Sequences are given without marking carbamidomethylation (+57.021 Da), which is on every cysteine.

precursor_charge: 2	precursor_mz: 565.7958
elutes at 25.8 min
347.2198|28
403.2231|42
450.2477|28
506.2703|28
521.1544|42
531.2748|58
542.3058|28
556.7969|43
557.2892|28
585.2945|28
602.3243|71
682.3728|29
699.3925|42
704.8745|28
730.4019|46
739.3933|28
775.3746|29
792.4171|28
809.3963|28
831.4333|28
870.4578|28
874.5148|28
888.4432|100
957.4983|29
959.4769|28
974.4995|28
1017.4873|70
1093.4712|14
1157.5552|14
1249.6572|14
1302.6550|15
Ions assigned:
  403.2231 y3
  531.2748 y4
  602.3243 y5
  831.4333 y7
  888.4432 y8
  1017.4873 y9
  585.2945 y5-NH3
  870.4578 y8-H2O
  556.7969 p-H2O++
  557.2892 p-NH3++
Assignment: LEGTQAQLDR
Estimated confidence: 99%
Calculated mass: 1129.5728 Da; Precursor mass error: +3.8 ppm; Explained intensity: 46%; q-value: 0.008

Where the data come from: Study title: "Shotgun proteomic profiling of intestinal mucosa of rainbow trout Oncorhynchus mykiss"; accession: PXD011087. Species: Oncorhynchus mykiss. Experimental condition: material: posterior intestinal mucosa; treatment: mock exposure (sterile tryptic soya broth); time: 3 days post exposure; extract: FASP tryptic digest. Protein digestion was performed with trypsin. MS/MS acquired on TripleTOF 5600.